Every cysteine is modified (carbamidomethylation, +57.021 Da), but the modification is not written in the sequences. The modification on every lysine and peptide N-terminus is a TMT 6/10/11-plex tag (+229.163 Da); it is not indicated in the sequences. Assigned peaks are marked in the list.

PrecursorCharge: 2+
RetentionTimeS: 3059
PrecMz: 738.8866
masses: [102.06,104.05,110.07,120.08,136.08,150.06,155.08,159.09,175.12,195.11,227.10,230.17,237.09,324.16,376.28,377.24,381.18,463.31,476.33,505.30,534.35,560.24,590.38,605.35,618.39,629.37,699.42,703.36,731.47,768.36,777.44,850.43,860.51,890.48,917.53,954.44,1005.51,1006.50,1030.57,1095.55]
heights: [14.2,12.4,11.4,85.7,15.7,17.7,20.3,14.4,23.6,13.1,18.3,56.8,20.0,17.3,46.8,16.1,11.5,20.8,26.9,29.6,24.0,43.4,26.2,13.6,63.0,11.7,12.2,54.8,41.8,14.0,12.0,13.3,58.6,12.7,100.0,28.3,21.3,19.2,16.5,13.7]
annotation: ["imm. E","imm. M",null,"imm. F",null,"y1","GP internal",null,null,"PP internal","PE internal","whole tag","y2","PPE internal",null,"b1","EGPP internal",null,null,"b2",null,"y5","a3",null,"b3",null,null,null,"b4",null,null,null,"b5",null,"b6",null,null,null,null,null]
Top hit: FQLLEGPPESM
Estimated probability: 99%
Mods: only the fixed ones
Chemical formula: C64[13C]4H106N13[15N]O20S
Monoisotopic mass: 1475.7533 Da
Precursor mass error: +3.6 ppm
Cleavages seen: 8 of 10
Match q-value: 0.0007
Protein: Rab GDP dissociation inhibitor alpha (Gdi1, P50398)
Species: Rattus norvegicus
Precursor neutral mass: 1475.759 Da
Cleavage: one end was not made by the enzyme
Residues the ladder does not order: P7-E9

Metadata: The sample was sourced from Rattus norvegicus. The sample: material: adenohypophysis; multiplexed conditions: negative control and GnRH (gonadorelin) treated. Digestion of the proteins employed trypsin. The peptide ions were fragmented by HCD; the mass spectrometer was Q Exactive HF.